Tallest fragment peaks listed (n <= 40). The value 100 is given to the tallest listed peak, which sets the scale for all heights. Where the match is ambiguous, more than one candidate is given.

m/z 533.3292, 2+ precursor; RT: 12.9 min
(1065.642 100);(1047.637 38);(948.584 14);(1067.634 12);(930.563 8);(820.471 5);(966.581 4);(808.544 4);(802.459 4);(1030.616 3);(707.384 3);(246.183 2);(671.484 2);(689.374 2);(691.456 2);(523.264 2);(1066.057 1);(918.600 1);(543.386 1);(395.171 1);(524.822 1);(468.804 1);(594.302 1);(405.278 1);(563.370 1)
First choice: EQHKALLKV
Confidence: 99%
Close rivals: -
PTMs: none | Intensity explained: 64% | Backbone bonds with an ion: 7 of 8 | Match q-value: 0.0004 | Protein match: mRNA export factor GLE1 (GLE1, Q53GS7) | Residues: 266-274 | Precursor neutral mass: 1064.644 Da | Residues the ladder does not order: K8-V9
Assigned peaks: 246.183 = y2 | 543.386 = y5 | 671.484 = y6 | 808.544 = y7 | 468.804 = y8^2 | 395.171 = b3 | 523.264 = b4 | 594.302 = b5 | 707.384 = b6 | 820.471 = b7 | 689.374 = b6-H2O | 802.459 = b7-H2O | 930.563 = b8-H2O | 524.822 = parent-NH3^2 | 1065.642 = parent

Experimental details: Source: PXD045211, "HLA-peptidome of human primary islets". The sample comes from Homo sapiens. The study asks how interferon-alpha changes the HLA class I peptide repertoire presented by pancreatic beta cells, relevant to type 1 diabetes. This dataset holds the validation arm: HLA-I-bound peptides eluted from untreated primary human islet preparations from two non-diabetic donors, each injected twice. The sample: material: pancreatic islets; clinical group: non-diabetic donor; treatment: none (untreated); extract: HLA class I-bound peptides (W6/32 immunoprecipitation). No protease digestion was performed before the peptides were measured. Mass spectrometer used: timsTOF SCP.